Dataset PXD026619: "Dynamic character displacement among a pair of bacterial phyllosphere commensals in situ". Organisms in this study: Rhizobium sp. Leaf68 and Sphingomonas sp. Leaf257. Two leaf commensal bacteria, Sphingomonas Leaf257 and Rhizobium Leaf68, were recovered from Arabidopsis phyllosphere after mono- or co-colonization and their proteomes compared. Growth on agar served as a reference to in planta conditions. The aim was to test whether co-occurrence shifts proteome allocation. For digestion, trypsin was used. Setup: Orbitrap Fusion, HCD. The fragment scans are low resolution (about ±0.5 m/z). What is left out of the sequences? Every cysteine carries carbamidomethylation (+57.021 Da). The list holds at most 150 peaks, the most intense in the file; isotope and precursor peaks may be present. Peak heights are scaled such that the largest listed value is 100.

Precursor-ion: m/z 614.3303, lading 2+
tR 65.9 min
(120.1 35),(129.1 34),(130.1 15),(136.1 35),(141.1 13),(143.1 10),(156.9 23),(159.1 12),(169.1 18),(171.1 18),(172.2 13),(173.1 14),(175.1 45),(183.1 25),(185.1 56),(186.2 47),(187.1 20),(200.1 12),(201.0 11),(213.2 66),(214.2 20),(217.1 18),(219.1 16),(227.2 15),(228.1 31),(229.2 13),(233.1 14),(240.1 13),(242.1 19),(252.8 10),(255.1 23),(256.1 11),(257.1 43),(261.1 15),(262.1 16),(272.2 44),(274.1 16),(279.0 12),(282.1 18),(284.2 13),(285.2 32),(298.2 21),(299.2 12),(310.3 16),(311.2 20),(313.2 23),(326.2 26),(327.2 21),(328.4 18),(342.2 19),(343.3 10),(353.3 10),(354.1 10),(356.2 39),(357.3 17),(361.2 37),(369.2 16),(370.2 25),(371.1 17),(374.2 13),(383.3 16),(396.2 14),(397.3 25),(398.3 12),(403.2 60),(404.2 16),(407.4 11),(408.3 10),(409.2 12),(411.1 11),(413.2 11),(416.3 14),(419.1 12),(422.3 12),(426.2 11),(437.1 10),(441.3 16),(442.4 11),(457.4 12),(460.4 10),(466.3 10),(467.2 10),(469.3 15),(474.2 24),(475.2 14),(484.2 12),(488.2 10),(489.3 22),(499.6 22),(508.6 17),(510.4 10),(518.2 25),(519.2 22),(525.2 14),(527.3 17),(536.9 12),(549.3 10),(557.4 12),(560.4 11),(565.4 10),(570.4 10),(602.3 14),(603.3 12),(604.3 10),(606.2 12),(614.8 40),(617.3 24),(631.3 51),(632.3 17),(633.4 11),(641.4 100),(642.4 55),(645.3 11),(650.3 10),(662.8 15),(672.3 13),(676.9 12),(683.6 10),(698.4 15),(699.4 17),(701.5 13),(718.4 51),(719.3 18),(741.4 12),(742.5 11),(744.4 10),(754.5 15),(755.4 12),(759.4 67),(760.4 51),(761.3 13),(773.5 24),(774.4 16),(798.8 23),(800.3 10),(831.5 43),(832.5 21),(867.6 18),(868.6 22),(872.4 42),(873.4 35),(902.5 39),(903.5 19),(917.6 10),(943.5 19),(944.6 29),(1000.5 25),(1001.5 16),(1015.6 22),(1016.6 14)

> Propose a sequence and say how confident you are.
GAVGAIQIDMPR
Est. probability: 99%

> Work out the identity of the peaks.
[(175.1, "y1"), (272.2, "y2"), (403.2, "y3"), (518.2, "y4"), (631.3, "y5"), (759.4, "y6"), (872.4, "y7"), (943.5, "y8"), (1000.5, "y9"), (129.1, "b2"), (228.1, "b3"), (285.2, "b4"), (356.2, "b5"), (469.3, "b6"), (255.1, "y2-NH3"), (200.1, "a3"), (404.2, "y3+i"), (632.3, "y5+i"), (1001.5, "y9+i")]